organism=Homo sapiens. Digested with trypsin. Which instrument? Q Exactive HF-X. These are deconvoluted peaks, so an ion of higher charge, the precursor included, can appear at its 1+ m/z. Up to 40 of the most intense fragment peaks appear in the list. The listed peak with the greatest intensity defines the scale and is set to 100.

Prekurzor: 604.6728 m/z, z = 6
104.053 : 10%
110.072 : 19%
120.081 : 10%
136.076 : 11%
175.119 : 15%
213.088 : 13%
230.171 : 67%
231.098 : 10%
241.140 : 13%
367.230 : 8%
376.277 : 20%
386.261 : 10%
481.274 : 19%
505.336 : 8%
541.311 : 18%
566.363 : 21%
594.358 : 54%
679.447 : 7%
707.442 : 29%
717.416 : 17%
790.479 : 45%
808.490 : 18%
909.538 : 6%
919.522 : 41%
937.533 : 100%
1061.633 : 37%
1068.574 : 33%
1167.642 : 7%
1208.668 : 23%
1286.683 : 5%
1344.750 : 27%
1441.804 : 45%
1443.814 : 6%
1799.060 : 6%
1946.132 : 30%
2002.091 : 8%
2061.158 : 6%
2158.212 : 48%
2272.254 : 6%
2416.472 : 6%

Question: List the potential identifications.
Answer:
#1 [TMT6plex]-HNLITEMVALNPDFK[TMT6plex]PPADYK[TMT6plex]PPATR - high, 99%

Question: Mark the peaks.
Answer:
| m/z | ion |
|---|---|
| 175.119 | y1 |
| 541.311 | y5 |
| 1061.633 | y7 |
| 1344.750 | y10 |
| 1441.804 | y11 |
| 1799.060 | y12 |
| 1946.132 | y13 |
| 2061.158 | y14 |
| 2158.212 | y15 |
| 2272.254 | y16 |
| 367.230 | b1 |
| 481.274 | b2 |
| 241.140 | b2(2+) |
| 594.358 | b3 |
| 707.442 | b4 |
| 808.490 | b5 |
| 937.533 | b6 |
| 1068.574 | b7 |
| 1167.642 | b8 |
| 790.479 | b5-18 |
| 919.522 | b6-18 |
| 566.363 | a3 |
| 679.447 | a4 |
| 909.538 | a6 |
| 213.088 | PD internal |
| 231.098 | TE internal |
| 505.336 | FK[TMT6plex] internal |
| 717.416 | PDFK[TMT6plex] internal |
| 104.053 | Imm-M |
| 110.072 | Imm-H |
| 120.081 | Imm-F |
| 136.076 | Imm-Y |
| 230.171 | intact tag |